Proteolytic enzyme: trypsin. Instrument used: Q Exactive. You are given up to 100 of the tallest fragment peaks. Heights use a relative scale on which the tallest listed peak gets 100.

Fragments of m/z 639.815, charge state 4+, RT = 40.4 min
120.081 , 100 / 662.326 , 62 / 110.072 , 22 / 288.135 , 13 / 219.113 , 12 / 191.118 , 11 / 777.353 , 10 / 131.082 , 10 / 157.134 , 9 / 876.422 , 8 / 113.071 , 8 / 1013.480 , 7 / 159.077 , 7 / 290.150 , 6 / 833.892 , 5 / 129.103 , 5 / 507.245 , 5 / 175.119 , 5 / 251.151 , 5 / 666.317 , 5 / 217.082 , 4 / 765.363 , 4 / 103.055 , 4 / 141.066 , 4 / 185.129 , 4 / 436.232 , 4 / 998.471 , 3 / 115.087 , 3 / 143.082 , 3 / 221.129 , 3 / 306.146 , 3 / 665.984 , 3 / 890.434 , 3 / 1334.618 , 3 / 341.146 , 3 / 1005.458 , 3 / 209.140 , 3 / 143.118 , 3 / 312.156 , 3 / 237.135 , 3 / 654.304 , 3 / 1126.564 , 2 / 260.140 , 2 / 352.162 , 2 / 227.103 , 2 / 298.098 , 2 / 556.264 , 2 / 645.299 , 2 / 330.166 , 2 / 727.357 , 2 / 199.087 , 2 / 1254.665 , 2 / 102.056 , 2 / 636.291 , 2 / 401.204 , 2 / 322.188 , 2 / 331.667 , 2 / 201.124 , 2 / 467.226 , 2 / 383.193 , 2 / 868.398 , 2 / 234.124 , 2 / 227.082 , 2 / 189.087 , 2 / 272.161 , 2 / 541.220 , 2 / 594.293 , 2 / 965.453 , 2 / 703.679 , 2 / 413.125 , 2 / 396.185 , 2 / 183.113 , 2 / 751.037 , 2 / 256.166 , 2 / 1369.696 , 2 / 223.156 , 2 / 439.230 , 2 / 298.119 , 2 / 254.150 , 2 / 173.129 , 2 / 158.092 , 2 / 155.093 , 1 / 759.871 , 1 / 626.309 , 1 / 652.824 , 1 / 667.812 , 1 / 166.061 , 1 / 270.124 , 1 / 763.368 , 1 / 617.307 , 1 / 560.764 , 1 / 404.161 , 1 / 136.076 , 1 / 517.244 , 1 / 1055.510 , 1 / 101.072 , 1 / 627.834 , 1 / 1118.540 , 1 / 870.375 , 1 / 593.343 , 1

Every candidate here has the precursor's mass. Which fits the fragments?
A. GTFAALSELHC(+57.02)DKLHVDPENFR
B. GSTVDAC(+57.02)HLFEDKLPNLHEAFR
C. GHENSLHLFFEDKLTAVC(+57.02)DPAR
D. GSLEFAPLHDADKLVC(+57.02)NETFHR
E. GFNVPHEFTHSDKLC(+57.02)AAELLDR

GTFAALSELHC(+57.02)DKLHVDPENFR, choice A.

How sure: almost certain
Fragment annotation:
m/z 120.081: F immonium
m/z 662.326: y5
m/z 110.072: H immonium
m/z 288.135: b3-H2O
m/z 219.113: internal FA
m/z 191.118: internal FA-CO
m/z 777.353: y6
m/z 131.082: a2
m/z 157.134: internal AL-CO
m/z 876.422: y7
m/z 1013.480: y8
m/z 159.077: b2
m/z 290.150: internal FAA
m/z 833.892: y13 2+
m/z 507.245: y8 2+
m/z 175.119: y1
m/z 251.151: internal LH
m/z 666.317: y16 3+ isotope
m/z 217.082: internal SE
m/z 765.363: y12 2+
m/z 141.066: b2-H2O
m/z 185.129: internal AL
m/z 436.232: y3
m/z 998.471: y16 2+
m/z 115.087: internal AA-CO
m/z 143.082: internal AA
m/z 306.146: b3
m/z 665.984: y16 3+
m/z 341.146: internal PEN
m/z 209.140: internal HV-CO
m/z 312.156: internal VDP
m/z 237.135: internal HV
m/z 1126.564: y9
m/z 352.162: internal HVD
m/z 227.103: internal PE
m/z 298.098: internal HC(+57.02)
m/z 556.264: y13 3+
m/z 645.299: y5-NH3
m/z 330.166: internal LSE
m/z 727.357: y18 3+
m/z 1254.665: y10
m/z 102.056: E immonium
m/z 401.204: internal ALSE
m/z 322.188: y2
m/z 331.667: y5 2+
m/z 201.124: internal LS
m/z 467.226: internal SELH
m/z 189.087: internal SE-CO
m/z 272.161: internal ALS
m/z 541.220: internal HC(+57.02)DK
m/z 703.679: y17 3+
m/z 413.125: internal HC(+57.02)D
m/z 183.113: internal LS-H2O
m/z 751.037: y19 3+
m/z 256.166: internal AAL
m/z 1369.696: y11
m/z 223.156: internal LH-CO
m/z 254.150: internal ALS-H2O
m/z 173.129: internal LS-CO
m/z 158.092: y1-NH3
m/z 404.161: internal C(+57.02)DK
m/z 517.244: internal C(+57.02)DKL
m/z 627.834: y10 2+